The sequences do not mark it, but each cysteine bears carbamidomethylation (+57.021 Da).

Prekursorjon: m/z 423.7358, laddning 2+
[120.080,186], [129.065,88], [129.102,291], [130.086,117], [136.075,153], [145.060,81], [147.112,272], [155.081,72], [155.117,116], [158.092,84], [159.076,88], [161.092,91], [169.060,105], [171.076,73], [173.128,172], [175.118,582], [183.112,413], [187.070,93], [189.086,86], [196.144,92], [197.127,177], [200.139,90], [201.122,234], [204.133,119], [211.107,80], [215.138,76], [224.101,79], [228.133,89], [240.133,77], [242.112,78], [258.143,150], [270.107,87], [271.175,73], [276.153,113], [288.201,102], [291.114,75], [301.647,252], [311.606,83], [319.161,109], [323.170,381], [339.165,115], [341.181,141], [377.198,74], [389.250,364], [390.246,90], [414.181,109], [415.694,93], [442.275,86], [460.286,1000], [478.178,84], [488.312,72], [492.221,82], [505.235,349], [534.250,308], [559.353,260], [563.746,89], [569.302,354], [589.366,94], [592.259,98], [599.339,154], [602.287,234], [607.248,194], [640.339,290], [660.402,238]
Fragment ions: [(158.092, "y1-NH3"), (159.076, "a2"), (169.060, "b2-H2O"), (175.118, "y1"), (187.070, "b2"), (240.133, "int(GTV-H2O)"), (258.143, "int(GTV)"), (270.107, "b3-H2O"), (271.175, "y2-NH3"), (288.201, "y2"), (389.250, "y3"), (442.275, "y4-H2O"), (460.286, "y4"), (559.353, "y5"), (660.402, "y6")]
Top candidate: EGTVATLR 0.99
Formula: C35H63N11O13
Theoretical neutral mass: 845.4607 Da
Matched intensity: 32%
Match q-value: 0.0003
Protein's organism: Mus musculus
Measured neutral mass: 845.457 Da
Residues the ladder does not order: E1-G2

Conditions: Organism of origin: Mus musculus. The study examines how pancreatic cancer-induced cachexia changes the active kinome of skeletal muscle. Mice received orthotopic pancreatic cancer cells or a sham surgery. Quadriceps muscle was collected when tumour-bearing mice showed cachexia and was profiled by kinase inhibitor bead enrichment and LC-MS/MS. Sample details: strain: C57BL/6J; material: quadriceps muscle; extract: multiplexed kinase inhibitor bead enrichment. Proteins were digested with trypsin. Precursors were fragmented using HCD; instrument: Q Exactive HF.